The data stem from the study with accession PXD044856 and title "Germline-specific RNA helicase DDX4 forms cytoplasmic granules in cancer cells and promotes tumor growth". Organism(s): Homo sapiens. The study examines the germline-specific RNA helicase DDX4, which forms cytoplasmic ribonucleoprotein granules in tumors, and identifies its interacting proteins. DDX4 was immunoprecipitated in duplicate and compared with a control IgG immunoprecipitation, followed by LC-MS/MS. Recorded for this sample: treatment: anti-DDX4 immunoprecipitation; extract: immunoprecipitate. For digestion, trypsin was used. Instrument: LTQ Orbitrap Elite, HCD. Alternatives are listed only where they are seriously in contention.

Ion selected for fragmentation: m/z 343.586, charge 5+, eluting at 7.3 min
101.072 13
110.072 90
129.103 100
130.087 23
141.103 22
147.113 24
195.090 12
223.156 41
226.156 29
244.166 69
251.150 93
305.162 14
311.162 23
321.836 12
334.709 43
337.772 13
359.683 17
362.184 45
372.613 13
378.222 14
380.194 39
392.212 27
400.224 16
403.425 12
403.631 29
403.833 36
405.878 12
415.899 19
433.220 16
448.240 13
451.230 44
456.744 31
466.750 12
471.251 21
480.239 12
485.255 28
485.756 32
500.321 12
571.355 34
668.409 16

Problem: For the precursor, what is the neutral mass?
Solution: 1712.894 Da = 5 × (m/z − 1.00728).

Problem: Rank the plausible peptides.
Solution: HLEAADKGHSPAQKPK
Confidence: firm, 99%

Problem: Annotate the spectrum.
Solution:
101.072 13 imm. Q
110.072 90 imm. H
129.103 100 y1-H2O
130.087 23 y1-NH3
141.103 22 ?
147.113 24 y1
195.090 12 internal-GH
223.156 41 a2
226.156 29 y2-H2O
244.166 69 y2
251.150 93 b2
305.162 14 ?
311.162 23 ?
321.836 12 ?
334.709 43 y6++
337.772 13 ?
359.683 17 ?
362.184 45 b3-H2O
372.613 13 ?
378.222 14 y7++
380.194 39 b3
392.212 27 ?
400.224 16 ?
403.425 12 ?
403.631 29 ?
403.833 36 ?
405.878 12 ?
415.899 19 ?
433.220 16 b4-H2O
448.240 13 ?
451.230 44 b4
456.744 31 ?
466.750 12 y9-NH3++
471.251 21 ?
480.239 12 b9++
485.255 28 ?
485.756 32 ?
500.321 12 y4
571.355 34 y5
668.409 16 y6

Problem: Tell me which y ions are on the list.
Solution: y1, y2, y4, y5, y6 and y7.

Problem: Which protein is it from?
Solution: Zinc finger protein 638 (ZNF638, Q14966), residues 596 to 611.